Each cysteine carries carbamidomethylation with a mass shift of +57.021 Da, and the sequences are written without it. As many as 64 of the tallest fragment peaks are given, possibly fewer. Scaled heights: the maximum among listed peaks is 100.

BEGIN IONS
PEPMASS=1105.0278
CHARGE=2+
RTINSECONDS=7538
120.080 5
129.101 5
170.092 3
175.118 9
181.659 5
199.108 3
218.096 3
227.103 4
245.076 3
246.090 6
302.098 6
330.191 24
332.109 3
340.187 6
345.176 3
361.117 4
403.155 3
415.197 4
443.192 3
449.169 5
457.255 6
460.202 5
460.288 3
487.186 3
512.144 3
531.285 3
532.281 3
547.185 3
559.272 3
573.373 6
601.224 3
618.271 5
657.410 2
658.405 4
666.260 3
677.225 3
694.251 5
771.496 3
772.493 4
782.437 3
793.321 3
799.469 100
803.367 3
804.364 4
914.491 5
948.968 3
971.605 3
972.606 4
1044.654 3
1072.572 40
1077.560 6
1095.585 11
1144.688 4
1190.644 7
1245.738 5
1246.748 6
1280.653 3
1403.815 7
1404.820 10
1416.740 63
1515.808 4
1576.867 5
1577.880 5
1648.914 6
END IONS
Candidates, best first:
1. NMDEGFVPELYDPEILTAR (0.99)
Modifications: none | Chemical formula: C98H149N23O33S | Precursor error: +0.1 ppm | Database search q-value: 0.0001 | From protein: O-phosphoserine sulfhydrylase (cysM, P9WP53) | Location: 221-239 | Neutral mass: 2208.041 Da | Order not shown by the fragments: N1-M2, E4-G5, P8-E9, P13-E14, L16-A18
Labelled peaks: 175.118 -> y1 | 460.288 -> y4 | 573.373 -> y5 | 799.469 -> y7 | 914.491 -> y8 | 1077.560 -> y9 | 1190.644 -> y10 | 1416.740 -> y12 | 1515.808 -> y13 | 246.090 -> b2 | 361.117 -> b3 | 547.185 -> b5 | 694.251 -> b6 | 793.321 -> b7 | 782.437 -> y7-17 | 677.225 -> b6-17 | 218.096 -> a2 | 666.260 -> a6 | 199.108 -> int(PE-28) | 227.103 -> int(PE) | 245.076 -> int(DE) | 302.098 -> int(DEG) | 340.187 -> int(PEL) | 449.169 -> int(DEGF) | 120.080 -> imm. F

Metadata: Species: Mycobacterium tuberculosis H37Rv. Peptides were generated by digestion with trypsin. Instrument used: Orbitrap Eclipse.